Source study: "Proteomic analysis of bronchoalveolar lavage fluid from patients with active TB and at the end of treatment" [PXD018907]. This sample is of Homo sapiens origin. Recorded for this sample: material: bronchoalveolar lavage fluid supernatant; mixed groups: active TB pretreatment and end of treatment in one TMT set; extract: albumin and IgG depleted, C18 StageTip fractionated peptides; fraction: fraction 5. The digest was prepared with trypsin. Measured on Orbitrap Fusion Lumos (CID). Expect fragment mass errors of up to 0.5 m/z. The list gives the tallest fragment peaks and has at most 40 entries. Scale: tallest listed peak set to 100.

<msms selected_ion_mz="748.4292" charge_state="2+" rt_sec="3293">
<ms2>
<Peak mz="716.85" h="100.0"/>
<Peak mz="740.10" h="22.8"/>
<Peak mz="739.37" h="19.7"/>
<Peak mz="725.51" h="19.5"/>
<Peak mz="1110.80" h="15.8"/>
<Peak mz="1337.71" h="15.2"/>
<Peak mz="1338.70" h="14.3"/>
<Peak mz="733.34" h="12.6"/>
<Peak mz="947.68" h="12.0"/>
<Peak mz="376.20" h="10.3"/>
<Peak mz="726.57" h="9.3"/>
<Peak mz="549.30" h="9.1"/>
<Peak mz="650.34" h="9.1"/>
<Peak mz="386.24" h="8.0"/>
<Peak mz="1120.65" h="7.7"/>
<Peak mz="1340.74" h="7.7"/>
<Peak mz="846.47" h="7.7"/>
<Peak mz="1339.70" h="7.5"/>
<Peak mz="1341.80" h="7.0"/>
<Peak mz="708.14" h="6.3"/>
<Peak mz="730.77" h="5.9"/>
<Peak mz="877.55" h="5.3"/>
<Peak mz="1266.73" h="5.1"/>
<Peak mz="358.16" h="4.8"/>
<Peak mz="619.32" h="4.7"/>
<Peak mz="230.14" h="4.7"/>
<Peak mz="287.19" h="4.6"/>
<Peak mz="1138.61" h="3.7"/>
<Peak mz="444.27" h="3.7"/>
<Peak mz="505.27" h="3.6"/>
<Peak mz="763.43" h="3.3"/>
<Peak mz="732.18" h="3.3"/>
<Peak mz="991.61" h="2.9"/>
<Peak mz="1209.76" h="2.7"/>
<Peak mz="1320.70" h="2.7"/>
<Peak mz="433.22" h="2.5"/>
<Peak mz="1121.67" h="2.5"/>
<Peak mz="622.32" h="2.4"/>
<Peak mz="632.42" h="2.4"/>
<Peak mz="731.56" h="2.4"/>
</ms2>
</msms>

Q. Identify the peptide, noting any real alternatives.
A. [+229.1629]-GVYTLNNEK[+229.1629]
Probability: 0.99

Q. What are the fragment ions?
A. 739.37 -> precursor-H2O 2+ | 733.34 -> y4 | 947.68 -> y6 | 376.20 -> y1 | 549.30 -> b3 | 650.34 -> b4 | 386.24 -> b2 | 1120.65 -> b8 | 846.47 -> y5 | 877.55 -> b6 | 619.32 -> y3 | 287.19 -> b1 | 505.27 -> y2 | 763.43 -> b5 | 991.61 -> b7 | 1209.76 -> y8 | 1121.67 -> b8 iso1 | 622.32 -> a4 | 632.42 -> b4-H2O

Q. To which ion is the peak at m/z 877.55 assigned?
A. m/z 877.55 is labelled b6, which refers to the first 6 residues (GVYTLN), charge 1+.